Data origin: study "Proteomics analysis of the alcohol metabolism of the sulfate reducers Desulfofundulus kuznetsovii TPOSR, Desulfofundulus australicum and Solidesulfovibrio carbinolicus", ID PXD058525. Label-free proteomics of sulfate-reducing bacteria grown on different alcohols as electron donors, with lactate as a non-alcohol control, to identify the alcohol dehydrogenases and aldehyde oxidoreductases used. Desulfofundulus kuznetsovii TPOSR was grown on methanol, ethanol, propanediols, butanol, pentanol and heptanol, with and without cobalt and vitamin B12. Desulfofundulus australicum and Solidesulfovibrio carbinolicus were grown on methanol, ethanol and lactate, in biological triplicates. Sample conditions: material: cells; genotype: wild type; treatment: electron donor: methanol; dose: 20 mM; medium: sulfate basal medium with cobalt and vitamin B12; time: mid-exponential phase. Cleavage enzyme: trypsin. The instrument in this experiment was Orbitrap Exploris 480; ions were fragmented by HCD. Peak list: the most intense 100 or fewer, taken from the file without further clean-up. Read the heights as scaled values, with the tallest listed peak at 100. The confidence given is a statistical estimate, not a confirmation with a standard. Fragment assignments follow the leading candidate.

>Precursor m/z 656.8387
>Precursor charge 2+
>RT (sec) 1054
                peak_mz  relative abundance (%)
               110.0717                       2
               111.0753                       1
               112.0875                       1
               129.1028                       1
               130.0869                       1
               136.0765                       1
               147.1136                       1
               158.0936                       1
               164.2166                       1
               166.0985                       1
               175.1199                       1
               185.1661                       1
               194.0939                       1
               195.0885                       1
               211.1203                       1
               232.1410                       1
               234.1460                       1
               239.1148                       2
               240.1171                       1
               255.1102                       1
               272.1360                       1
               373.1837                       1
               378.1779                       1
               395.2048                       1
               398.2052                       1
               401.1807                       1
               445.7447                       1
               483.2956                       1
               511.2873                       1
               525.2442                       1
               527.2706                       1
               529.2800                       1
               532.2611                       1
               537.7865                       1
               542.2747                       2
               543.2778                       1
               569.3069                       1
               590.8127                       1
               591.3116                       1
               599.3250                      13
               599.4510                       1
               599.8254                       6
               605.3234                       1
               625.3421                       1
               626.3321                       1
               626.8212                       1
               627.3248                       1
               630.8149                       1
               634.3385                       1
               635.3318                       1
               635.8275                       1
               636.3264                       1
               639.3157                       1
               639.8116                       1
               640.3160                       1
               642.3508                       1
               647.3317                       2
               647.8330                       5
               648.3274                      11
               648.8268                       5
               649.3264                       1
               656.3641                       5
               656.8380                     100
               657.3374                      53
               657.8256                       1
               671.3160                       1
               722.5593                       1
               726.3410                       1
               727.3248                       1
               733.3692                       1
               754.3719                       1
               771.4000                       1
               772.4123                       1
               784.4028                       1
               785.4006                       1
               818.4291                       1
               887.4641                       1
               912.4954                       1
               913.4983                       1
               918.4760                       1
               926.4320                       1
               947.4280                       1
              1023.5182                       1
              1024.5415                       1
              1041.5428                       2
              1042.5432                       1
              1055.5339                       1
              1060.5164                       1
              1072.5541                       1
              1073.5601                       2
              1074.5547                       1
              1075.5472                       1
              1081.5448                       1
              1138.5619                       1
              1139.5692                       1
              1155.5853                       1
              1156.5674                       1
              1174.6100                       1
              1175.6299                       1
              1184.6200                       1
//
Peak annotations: 175.1199 y(1) +R, 232.1410 y(2) +G, 395.2048 y(3) +Y, 542.2747 y(4) +F, 671.3160 y(5) +E, 784.4028 y(6) +L, 912.4954 y(7) +K, 1041.5428 y(8) +E, 599.3250 y(9)++ +R, 272.1360 b(2) +DR, 401.1807 b(3) +E, 529.2800 b(4) +K, 642.3508 b(5) +L, 771.4000 b(6) +E, 918.4760 b(7) +F, 1081.5448 b(8) +Y, 1138.5619 b(9) +G, 158.0936 y(1)-NH3, 378.1779 y(3)-NH3, 525.2442 y(4)-NH3, 1023.5182 y(8)-H2O, 590.8127 y(9)-NH3++, 255.1102 b(2)-NH3, 625.3421 b(5)-NH3, 754.3719 b(6)-NH3, 532.2611 b(8)-H2O++, 373.1837 a(3), 647.8330 precursor-H2O++, 648.3274 precursor-NH3++, 656.8380 precursor++, 112.0875 immonium R-NH3, 136.0765 immonium Y, 543.2778 y(4) 13C, 591.3116 y(9)-NH3++ 13C, 599.8254 y(9)++ 13C, 648.8268 precursor-NH3++ 13C, 649.3264 precursor-NH3++ 13C2, 657.3374 precursor++ 13C, 785.4006 y(6) 13C, 913.4983 y(7) 13C, 1042.5432 y(8) 13C, 1139.5692 b(9) 13C
Best hit: DREKLEFYGR
Estimated confidence: 0.99
Mods: none | Mass error: +4.3 ppm | Backbone bonds with an ion: 9 of 9 | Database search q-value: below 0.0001 | Residues the ladder does not order: none